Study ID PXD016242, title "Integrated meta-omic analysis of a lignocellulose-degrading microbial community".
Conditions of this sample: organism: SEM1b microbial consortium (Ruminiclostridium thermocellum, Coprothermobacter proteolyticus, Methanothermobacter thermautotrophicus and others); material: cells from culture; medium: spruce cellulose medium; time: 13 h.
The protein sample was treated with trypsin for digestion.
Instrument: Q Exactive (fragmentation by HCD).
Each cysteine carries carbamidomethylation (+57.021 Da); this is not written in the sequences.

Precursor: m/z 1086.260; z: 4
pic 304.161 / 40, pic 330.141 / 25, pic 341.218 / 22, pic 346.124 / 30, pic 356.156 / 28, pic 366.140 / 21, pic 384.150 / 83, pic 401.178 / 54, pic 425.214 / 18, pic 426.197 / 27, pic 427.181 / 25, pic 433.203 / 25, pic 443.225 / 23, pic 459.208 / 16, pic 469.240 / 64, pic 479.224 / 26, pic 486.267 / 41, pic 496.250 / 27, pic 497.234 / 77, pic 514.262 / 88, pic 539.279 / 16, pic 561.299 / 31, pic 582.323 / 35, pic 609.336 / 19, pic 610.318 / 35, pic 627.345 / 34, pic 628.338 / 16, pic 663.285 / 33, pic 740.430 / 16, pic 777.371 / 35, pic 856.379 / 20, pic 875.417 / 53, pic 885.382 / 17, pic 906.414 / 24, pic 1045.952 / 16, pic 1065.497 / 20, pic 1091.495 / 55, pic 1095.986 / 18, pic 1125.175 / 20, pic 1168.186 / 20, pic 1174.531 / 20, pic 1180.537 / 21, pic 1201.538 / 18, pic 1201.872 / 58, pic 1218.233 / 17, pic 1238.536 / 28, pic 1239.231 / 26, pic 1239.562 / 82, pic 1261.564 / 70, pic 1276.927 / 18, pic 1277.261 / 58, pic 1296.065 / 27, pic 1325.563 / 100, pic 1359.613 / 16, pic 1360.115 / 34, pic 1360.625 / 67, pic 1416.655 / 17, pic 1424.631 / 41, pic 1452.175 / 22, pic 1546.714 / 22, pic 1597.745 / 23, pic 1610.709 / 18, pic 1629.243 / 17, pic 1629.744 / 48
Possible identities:
1. ASGANILLTEDPEEAIKDADVVYTDTWVSM[Oxidation]GQESEKEER [0.90]
Mods: oxidation on M30; Calculated mass: 4341.0118 Da; Protein: Ornithine carbamoyltransferase (Cthe_1869, A3DGL1); Neutral mass: 4341.011 Da; Stretches of unproven order: A1-N5, T9-D11, P12-I16, K17-V22, Y23-D25, G31-Q32, S34-E35, E38-R39
Fragment annotation: 304.161 y2+, 433.203 y3+, 561.299 y4+, 777.371 y6+, 906.414 y7+, 1091.495 y9+, 1238.536 y10+, 1325.563 y11+, 663.285 y11++, 1424.631 y12+, 1610.709 y13+, 856.379 y14++, 1045.952 y17++, 1359.613 y23++, 1629.243 y28++, 1201.538 y31+++, 1239.231 y32+++, 1276.927 y33+++, 401.178 b5+, 514.262 b6+, 627.345 b7+, 740.430 b8+, 1174.531 y10-CH4SO+, 1261.564 y11-CH4SO+, 1360.625 y12-CH4SO+, 1546.714 y13-CH4SO+, 384.150 b5-NH3+, 496.250 b6-H2O+, 497.234 b6-NH3+, 609.336 b7-H2O+, 610.318 b7-NH3+, 486.267 a6+, 330.141 int SGAN, 341.218 int NIL, 346.124 int TED, 427.181 int PEEA, 459.208 int LTED, 1201.872 y31+++ isotope, 1239.562 y32+++ isotope, 1277.261 y33+++ isotope, 1360.115 y23++ isotope, 1629.744 y28++ isotope